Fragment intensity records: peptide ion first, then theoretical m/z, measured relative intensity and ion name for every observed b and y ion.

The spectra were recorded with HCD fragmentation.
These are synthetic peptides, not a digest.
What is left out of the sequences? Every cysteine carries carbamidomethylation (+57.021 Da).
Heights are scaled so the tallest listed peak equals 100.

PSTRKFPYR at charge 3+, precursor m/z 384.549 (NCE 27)
175.119	5	y1
185.092	1	b2
218.121	3	y3^2
221.624	1	b4^2
285.672	1	b5^2
291.655	1	y4^2
338.182	1	y2
359.206	6	b6^2
407.732	1	b7^2
433.753	1	y6^2
435.235	12	y3
442.241	1	b4
484.277	13	y7^2
489.264	1	b8^2
527.793	100	y8^2
570.336	1	b5
582.303	2	y4
710.398	2	y5
717.404	1	b6

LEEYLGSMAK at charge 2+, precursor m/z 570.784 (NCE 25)
147.113	4	y1
218.150	4	y2
243.134	64	b2
303.668	1	y6^2
349.190	2	y3
372.177	16	b3
385.199	1	y7^2
436.222	4	y4
449.721	1	y8^2
493.244	38	y5
514.242	2	y9^2
535.240	7	b4
606.328	25	y6
648.324	3	b5
769.391	37	y7
898.434	100	y8
923.418	1	b8
1027.476	24	y9

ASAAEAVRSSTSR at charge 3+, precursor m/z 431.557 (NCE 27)
159.076	12	b2
175.119	2	y1
230.114	2	b3
262.151	1	y2
301.151	1	b4
347.186	1	y6^2
363.199	1	y3
396.720	3	y7^2
430.193	1	b5
432.238	16	y8^2
450.231	1	y4
496.760	25	y9^2
532.278	57	y10^2
537.263	2	y5
567.797	100	y11^2
611.313	47	y12^2
693.364	1	y6

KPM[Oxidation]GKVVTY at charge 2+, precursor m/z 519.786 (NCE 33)
182.081	42	y1
226.155	9	b2
283.129	100	y2
329.191	5	b6^2
373.190	4	b3
378.725	15	b7^2
382.197	3	y3
429.249	25	b8^2
430.212	10	b4
455.739	36	y8^2
558.307	11	b5
609.361	1	y5
657.375	18	b6
666.382	6	y6
756.444	36	b7
813.417	4	y7
857.491	4	b8
910.470	16	y8

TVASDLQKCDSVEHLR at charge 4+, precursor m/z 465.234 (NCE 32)
175.119	34	y1
201.123	74	b2
213.135	16	y3^2
272.160	3	b3
277.656	6	y4^2
288.203	25	y2
327.190	7	y5^2
359.193	11	b4
370.706	17	y6^2
381.857	1	y9^3
425.262	62	y3
428.220	4	y7^2
462.238	8	y11^3
500.581	14	y12^3
508.235	15	y8^2
529.591	28	y13^3
553.270	37	y14^3
554.305	100	y4
572.282	55	y9^2
636.312	21	y10^2
653.373	25	y5
692.854	31	y11^2
740.405	30	y6
750.367	42	y12^2
785.862	6	b14^2
793.883	37	y13^2
829.402	10	y14^2
855.432	26	y7
1015.463	46	y8
1143.557	16	y9

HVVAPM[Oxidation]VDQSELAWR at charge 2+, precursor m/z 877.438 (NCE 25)
175.119	6	y1
237.135	100	b2
336.203	50	b3
361.198	3	y2
407.240	86	b4
432.235	4	y3
504.293	1	b5
545.319	4	y4
651.328	2	b6
661.824	1	b12^2
674.322	24	y11^2
709.840	8	y12^2
750.397	4	b7
759.375	3	y13^2
761.394	3	y6
808.909	5	y14^2
865.424	8	b8
889.453	15	y7
993.482	2	b9
1004.480	7	y8
1103.548	4	y9
1209.557	2	b11
1250.583	2	y10
1322.641	3	b12
1347.636	77	y11
1393.678	3	b13
1418.673	41	y12
1517.742	65	y13
1579.757	2	b14
1616.810	3	y14

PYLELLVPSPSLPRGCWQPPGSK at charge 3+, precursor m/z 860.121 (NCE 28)
147.113	1	y1
243.140	4	y5^2
261.123	18	b2
374.207	12	b3
388.219	2	y4
485.272	19	y5
503.250	20	b4
616.334	19	b5
729.418	20	b6
783.896	8	y14^2
827.412	4	y15^2
828.487	11	b7
875.938	100	y16^2
925.473	35	y17^2
982.015	21	y18^2
983.516	3	b17^2
1038.557	11	y19^2
1103.078	8	y20^2
1159.620	7	y21^2
1241.152	1	y22^2
1750.869	2	y16